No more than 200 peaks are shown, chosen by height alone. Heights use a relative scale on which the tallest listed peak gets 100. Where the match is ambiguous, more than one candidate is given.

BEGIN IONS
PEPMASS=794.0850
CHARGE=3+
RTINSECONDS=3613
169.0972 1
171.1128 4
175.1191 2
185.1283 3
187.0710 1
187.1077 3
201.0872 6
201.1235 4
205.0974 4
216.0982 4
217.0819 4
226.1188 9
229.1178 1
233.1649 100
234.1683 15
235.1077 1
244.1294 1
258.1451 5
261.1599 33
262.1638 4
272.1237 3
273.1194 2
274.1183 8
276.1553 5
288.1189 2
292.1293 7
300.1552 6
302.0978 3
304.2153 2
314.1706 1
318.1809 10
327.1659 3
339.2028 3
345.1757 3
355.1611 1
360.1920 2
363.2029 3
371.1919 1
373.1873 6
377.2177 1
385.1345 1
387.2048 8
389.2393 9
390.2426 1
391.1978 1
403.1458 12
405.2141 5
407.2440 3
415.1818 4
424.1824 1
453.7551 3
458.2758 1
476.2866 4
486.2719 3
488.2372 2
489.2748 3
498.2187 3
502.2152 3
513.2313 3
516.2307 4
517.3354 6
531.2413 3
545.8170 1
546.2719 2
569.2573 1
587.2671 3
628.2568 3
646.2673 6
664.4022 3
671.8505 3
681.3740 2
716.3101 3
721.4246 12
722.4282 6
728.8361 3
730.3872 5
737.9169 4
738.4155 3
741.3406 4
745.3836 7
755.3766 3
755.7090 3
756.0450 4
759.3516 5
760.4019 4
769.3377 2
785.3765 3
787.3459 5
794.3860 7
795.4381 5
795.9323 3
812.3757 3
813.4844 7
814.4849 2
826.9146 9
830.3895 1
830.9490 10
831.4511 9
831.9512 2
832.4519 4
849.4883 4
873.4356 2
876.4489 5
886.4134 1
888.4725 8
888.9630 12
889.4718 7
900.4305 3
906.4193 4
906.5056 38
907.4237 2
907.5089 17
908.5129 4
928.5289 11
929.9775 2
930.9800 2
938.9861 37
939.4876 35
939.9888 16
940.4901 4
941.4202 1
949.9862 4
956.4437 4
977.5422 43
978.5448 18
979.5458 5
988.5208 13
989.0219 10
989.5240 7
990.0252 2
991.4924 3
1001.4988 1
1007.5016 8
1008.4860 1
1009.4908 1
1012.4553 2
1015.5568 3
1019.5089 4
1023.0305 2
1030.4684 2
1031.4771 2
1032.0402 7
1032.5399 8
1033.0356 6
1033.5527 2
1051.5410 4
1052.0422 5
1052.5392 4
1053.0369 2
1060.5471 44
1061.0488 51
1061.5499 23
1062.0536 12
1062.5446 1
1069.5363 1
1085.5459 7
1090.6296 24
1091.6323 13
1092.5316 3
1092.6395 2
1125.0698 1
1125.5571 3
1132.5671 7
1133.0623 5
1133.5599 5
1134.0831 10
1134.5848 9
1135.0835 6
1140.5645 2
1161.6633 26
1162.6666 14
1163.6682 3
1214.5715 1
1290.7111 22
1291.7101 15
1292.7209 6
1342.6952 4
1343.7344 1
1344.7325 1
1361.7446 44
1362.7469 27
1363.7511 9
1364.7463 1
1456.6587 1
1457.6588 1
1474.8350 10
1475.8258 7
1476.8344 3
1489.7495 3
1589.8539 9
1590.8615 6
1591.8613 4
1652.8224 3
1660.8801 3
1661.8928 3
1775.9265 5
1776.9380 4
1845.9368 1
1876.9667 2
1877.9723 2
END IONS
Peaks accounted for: 276.16 -> y2 | 389.24 -> y3 | 517.34 -> y4 | 664.40 -> y5 | 721.42 -> y6 | 849.49 -> y7 | 906.51 -> y8 | 453.76 -> y8^2 | 977.54 -> y9 | 489.27 -> y9^2 | 1090.63 -> y10 | 545.82 -> y10^2 | 1161.66 -> y11 | 1290.71 -> y12 | 1361.74 -> y13 | 681.37 -> y13^2 | 1474.84 -> y14 | 737.92 -> y14^2 | 1589.85 -> y15 | 1660.88 -> y16 | 830.95 -> y16^2 | 1775.93 -> y17 | 1876.97 -> y18 | 938.99 -> y18^2 | 988.52 -> y19^2 | 1032.04 -> y20^2 | 1060.55 -> y21^2 | 1134.08 -> y22^2 | 261.16 -> b2 | 318.18 -> b3 | 405.21 -> b4 | 906.42 -> b9 | 1019.51 -> b10 | 258.15 -> y2-H2O | 1343.73 -> y13-H2O | 929.98 -> y18-H2O^2 | 1023.03 -> y20-H2O^2 | 1051.54 -> y21-H2O^2 | 1125.07 -> y22-H2O^2 | 387.20 -> b4-H2O | 486.27 -> b5-H2O | 1001.50 -> b10-H2O | 233.16 -> a2 | 377.22 -> a4 | 169.10 -> internal-SV-H2O | 185.13 -> internal-IA | 187.07 -> internal-N(deam)A | 187.11 -> internal-SV | 201.09 -> internal-AE | 201.12 -> internal-VT | 205.10 -> internal-FG | 217.08 -> internal-TN(deam) | 226.12 -> internal-GSV-H2O | 229.12 -> internal-DI | 244.13 -> internal-GSV | 272.12 -> internal-AEA | 274.12 -> internal-FGS-H2O | 288.12 -> internal-TN(deam)A | 292.13 -> internal-FGS | 300.16 -> internal-ADI | 302.10 -> internal-N(deam)AD | 314.17 -> internal-IAE | 345.18 -> internal-GSVT | 371.19 -> internal-ADIA | 391.20 -> internal-FGSV | 403.15 -> internal-TN(deam)AD | 415.18 -> internal-N(deam)ADI | 234.17 -> a2 M+1 | 262.16 -> b2 M+1 | 390.24 -> y3 M+1 | 722.43 -> y6 M+1 | 738.42 -> y14^2 M+1 | 831.45 -> y16^2 M+1 | 831.95 -> y16^2 M+2 | 832.45 -> y16^2 M+3 | 907.42 -> b9 M+1 | 907.51 -> y8 M+1 | 908.51 -> y8 M+2 | 939.49 -> y18^2 M+1 | 939.99 -> y18^2 M+2 | 940.49 -> y18^2 M+3 | 978.54 -> y9 M+1 | 979.55 -> y9 M+2 | 989.02 -> y19^2 M+1 | 989.52 -> y19^2 M+2 | 990.03 -> y19^2 M+3 | 1032.54 -> y20^2 M+1 | 1033.04 -> y20^2 M+2 | 1052.04 -> y21-H2O^2 M+1 | 1052.54 -> y21-H2O^2 M+2 | 1053.04 -> y21-H2O^2 M+3 | 1061.05 -> y21^2 M+1 | 1061.55 -> y21^2 M+2 | 1062.05 -> y21^2 M+3 | 1091.63 -> y10 M+1 | 1092.64 -> y10 M+2 | 1134.58 -> y22^2 M+1 | 1135.08 -> y22^2 M+2 | 1162.67 -> y11 M+1 | 1163.67 -> y11 M+2 | 1291.71 -> y12 M+1 | 1292.72 -> y12 M+2 | 1344.73 -> y13-H2O M+1 | 1362.75 -> y13 M+1 | 1363.75 -> y13 M+2 | 1364.75 -> y13 M+3 | 1475.83 -> y14 M+1 | 1476.83 -> y14 M+2 | 1590.86 -> y15 M+1 | 1591.86 -> y15 M+2 | 1661.89 -> y16 M+1 | 1776.94 -> y17 M+1 | 1877.97 -> y18 M+1
Best match: LFGSVTN(deam)ADIAEALAGQGFKLEK
Match probability: 99%
Could also be: nothing close
Error: +0.4 ppm
Explained intensity: 78%
Backbone bonds with an ion: 21 of 22
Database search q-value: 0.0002
Source protein: Large ribosomal subunit protein bL9 (rplI, Q0K9E8)
Protein positions: 89-111
Species: Cupriavidus necator
Observed mass: 2379.233 Da
Order not fixed by the main ion series: E22-K23

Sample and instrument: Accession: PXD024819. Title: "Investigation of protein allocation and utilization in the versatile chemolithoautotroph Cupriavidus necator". Taxonomy: Cupriavidus necator H16. Sample conditions: strain: H16 (DSM 428); genome: GCA_000009285.2; material: whole cells; setting: chemostat steady state; medium: minimal medium, ammonium limitation (fructose carbon source); dilution rate: 0.20 per hour. The sample was digested using trypsin. Instrument and fragmentation method: Q Exactive HF, HCD.